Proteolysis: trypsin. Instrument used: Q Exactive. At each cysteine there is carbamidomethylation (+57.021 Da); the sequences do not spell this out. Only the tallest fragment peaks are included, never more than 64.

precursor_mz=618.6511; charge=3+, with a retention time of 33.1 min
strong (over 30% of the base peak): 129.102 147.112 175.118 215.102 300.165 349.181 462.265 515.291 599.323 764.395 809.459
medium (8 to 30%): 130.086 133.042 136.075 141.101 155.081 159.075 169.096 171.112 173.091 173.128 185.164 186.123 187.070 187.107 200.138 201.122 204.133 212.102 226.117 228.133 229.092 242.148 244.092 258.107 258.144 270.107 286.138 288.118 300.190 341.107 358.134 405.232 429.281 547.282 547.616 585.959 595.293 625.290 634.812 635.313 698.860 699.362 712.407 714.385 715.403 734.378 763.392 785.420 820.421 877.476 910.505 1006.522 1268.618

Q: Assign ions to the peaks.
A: y(1)+ +R 175.12 | y(3)+ +SS 349.18 | y(4)+ +I 462.27 | y(5)+ +H 599.32 | y(5)++ 300.17 | y(6)+ +L 712.41 | y(7)+ +P 809.46 | y(7)++ 405.23 | y(8)+ +T 910.51 | y(11)+ +DDQ 1268.62 | y(11)++ 634.81 | y(12)++ +K 698.86 | y(13)++ +A 734.38 | y(15)++ +AT 820.42 | y(15)+++ 547.28 | b(2)+ +VD 215.10 | b(3)+ +A 286.14 | a(2)+ 187.11 | a(3)+ 258.14 | DAT-H2O internal 270.11 | DAT internal 288.12 | y(15)+++ iso1 547.62 | y(11)++ iso1 635.31 | y(12)++ iso1 699.36

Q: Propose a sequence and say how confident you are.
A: VDATAKDDQTPLHISSR
Estimated probability: 99%